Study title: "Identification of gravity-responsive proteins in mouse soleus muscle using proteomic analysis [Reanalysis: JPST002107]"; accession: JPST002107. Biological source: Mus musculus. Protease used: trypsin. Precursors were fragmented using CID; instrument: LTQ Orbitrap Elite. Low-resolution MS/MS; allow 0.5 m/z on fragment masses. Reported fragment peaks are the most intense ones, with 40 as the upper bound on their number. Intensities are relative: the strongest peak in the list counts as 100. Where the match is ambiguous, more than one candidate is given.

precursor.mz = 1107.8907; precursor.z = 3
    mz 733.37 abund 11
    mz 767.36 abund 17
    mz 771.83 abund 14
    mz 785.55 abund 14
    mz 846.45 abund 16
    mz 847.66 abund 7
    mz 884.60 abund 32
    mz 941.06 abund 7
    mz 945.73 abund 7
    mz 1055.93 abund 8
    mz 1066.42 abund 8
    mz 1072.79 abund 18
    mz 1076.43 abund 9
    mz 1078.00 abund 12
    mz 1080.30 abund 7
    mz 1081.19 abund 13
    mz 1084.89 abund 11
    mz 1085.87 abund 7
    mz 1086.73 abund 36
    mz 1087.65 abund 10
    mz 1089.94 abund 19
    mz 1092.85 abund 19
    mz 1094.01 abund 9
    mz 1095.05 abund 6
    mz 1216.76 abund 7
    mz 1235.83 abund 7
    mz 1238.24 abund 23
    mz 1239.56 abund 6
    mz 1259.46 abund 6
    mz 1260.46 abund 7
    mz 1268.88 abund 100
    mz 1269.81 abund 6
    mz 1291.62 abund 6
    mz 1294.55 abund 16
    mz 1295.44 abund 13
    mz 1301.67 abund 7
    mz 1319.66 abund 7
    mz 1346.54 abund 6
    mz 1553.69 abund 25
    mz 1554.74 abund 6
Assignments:
733.37	y7
846.45	y8 +L
771.83	y15++
884.60	y17++ +PQ
941.06	y18++ +L
1268.88	y24++
1553.69	b15
1238.24	b24++
767.36	b8-H2O
1294.55	b13-NH3 or b25++
1554.74	b15 isotope
First choice: PGEATETVPATEQELPQPQAETAVLPMSSALK isolated at M+1 - 0.60